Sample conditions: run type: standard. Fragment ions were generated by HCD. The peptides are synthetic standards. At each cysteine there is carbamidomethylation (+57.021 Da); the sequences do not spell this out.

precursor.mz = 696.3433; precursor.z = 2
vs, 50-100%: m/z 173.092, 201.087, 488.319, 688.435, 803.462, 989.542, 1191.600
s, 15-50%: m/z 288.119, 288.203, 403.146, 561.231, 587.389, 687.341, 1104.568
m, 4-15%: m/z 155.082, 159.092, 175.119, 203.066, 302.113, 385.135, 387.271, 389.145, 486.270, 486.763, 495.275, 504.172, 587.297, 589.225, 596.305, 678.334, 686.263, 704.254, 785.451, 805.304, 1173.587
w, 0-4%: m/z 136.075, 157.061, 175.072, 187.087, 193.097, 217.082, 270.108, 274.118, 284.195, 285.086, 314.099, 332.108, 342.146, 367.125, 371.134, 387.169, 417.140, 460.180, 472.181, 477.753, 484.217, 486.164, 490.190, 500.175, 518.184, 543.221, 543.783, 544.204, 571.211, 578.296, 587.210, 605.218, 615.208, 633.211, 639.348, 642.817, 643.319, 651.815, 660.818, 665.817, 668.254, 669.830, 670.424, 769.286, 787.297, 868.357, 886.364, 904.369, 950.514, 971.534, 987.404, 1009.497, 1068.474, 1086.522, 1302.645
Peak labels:
159.09: W immonium
173.09: a2
175.07: int. SD-CO
175.12: y1
201.09: b2
203.07: int. SD
217.08: int. ES
270.11: b3-H2O
274.12: int. DW-CO
288.12: b3
288.20: y2
302.11: int. DW
314.10: int. ESD-H2O
332.11: int. ESD
371.13: int. SDW-H2O
385.14: b4-H2O
387.27: y3
389.15: int. SDW
403.15: b4
417.14: int. DWD
486.27: y8-H2O++
486.76: y8-NH3++
488.32: y4
495.28: y8++
504.17: int. SDWD
518.18: int. ESDW
543.78: y9-H2O++
561.23: a5
571.21: b5-H2O
587.30: y10-H2O++
587.39: y5
589.23: b5
596.31: y10++
651.82: y11-H2O++
660.82: y11++
670.42: y6-H2O
687.34: p-H2O++
688.44: y6
704.25: b6
785.45: y7-H2O
787.30: b7-H2O
803.46: y7
805.30: b7
886.36: b8-H2O
904.37: b8
971.53: y8-H2O
987.40: b9-H2O
989.54: y8
1104.57: y9
1173.59: y10-H2O
1191.60: y10
Best hit: AESDWDTVTVLR
Match confidence: very strong
Modifications: none | Elemental formula: C60H94N16O22 | Theoretical neutral mass: 1390.6729 Da | Precursor error: -0.6 ppm | Share of listed intensity explained: 91% | Backbone bonds with an ion: 11 of 11 | Observed mass: 1390.672 Da